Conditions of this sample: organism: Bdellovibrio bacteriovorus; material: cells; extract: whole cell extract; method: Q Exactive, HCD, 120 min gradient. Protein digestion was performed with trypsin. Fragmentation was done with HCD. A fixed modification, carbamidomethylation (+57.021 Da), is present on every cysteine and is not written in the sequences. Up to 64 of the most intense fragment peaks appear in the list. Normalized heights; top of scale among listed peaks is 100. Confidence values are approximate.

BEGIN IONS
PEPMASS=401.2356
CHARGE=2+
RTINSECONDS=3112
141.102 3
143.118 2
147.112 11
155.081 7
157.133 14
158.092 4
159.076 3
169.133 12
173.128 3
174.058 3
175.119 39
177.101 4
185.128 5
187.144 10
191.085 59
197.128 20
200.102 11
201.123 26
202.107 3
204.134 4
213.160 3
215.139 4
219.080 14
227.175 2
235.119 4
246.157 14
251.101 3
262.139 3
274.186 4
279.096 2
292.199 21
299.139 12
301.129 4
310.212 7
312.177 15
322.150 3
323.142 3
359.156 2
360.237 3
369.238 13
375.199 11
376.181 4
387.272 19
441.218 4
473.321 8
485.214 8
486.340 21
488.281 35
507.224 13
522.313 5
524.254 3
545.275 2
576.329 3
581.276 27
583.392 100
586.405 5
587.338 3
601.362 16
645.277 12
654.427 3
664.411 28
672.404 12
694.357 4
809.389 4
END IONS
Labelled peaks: y1 175.119, y2 274.186, y3 387.272, y4 486.340, y5 583.392, y5 2+ 292.199, y6 654.427, b2 219.080, y1-NH3 158.092, b2-CH4SO 155.081, a2 191.085, precursor-CH4SO 2+ 369.238, internal PVI 310.212
Top candidate: M(+15.99)APVIVR
Confidence in the match: very strong
Modified residues: oxidation on M1
Monoisotopic mass: 800.4578 Da
Precursor mass error: -1.5 ppm
Cleavages seen: 6 of 6
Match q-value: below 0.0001
Source protein: NADH-quinone oxidoreductase subunit B (nuoB, Q6MIR4)
Position in protein: 98-104
Species: Bdellovibrio bacteriovorus
Observed mass: 800.457 Da